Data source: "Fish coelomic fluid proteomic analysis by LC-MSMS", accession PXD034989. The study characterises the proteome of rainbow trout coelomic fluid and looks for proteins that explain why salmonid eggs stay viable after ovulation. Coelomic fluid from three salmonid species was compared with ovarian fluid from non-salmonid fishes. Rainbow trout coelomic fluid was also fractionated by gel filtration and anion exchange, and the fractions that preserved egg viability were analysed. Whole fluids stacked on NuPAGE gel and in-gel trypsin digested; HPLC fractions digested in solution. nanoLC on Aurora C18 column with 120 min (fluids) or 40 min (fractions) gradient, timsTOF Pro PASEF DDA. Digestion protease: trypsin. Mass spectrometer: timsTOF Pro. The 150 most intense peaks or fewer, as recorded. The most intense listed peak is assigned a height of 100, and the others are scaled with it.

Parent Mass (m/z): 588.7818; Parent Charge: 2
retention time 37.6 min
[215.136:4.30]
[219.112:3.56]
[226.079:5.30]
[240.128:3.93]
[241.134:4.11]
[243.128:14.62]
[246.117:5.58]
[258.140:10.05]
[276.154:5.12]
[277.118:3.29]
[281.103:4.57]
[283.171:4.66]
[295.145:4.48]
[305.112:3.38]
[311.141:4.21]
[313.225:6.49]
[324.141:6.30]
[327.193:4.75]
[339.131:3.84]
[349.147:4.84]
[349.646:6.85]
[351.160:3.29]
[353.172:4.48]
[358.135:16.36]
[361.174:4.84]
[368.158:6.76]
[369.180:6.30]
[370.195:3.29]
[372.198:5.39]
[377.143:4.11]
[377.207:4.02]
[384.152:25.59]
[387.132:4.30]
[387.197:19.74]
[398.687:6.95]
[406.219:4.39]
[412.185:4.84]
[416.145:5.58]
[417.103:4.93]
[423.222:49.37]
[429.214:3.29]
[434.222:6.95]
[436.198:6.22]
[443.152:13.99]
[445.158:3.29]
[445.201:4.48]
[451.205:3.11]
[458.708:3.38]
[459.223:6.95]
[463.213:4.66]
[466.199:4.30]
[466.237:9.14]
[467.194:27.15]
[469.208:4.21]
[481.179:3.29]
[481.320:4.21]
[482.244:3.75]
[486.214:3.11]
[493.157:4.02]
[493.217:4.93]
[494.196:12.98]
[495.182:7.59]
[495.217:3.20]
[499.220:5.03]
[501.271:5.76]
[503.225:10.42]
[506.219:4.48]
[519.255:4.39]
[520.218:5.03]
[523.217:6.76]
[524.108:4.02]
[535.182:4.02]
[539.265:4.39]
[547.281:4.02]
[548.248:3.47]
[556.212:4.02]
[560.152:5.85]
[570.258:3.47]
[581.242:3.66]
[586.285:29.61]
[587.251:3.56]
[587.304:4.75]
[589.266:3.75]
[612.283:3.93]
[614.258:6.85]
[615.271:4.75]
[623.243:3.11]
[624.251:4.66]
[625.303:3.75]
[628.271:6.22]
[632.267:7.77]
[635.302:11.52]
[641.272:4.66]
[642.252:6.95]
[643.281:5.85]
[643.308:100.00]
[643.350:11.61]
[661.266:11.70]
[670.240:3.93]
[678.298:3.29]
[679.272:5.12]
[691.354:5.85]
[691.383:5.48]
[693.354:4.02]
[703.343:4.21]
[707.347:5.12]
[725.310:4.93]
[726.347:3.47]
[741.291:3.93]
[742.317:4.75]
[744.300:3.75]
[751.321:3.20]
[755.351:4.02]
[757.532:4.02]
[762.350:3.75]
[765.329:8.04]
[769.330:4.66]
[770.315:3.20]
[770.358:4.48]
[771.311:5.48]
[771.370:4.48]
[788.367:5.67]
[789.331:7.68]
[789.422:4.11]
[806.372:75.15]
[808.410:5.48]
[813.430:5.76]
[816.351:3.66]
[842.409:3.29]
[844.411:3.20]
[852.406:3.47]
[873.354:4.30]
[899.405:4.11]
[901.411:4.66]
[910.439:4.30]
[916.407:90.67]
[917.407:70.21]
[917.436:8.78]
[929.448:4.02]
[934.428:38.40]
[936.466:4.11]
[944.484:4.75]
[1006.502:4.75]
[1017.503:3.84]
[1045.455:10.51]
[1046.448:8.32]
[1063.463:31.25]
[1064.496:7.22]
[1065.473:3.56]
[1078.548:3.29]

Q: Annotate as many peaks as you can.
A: y2 (276.154) | y3 (423.222) | y4 (586.285) | y5 (643.308) | y6 (806.372) | y7 (934.428) | y8 (1063.463) | b7 (901.411) | y2-H2O (258.140) | y5-H2O (625.303) | y6-H2O (788.367) | y6-NH3 (789.331) | y7-H2O (916.407) | y7-H2O++ (458.708) | y8-H2O (1045.455) | a2 (215.136) | internal FE (277.118) | internal QYG (349.147) | internal GYF (368.158) | internal YGY (384.152) | y7-H2O isotope (917.407)

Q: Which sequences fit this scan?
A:
  LEQYGYFEK [99%]

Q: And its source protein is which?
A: Uncharacterized LOC109111933 (si:rp71-15k1.1, A0A8C2FXC1, Cyprinus carpio), residues 431 to 439.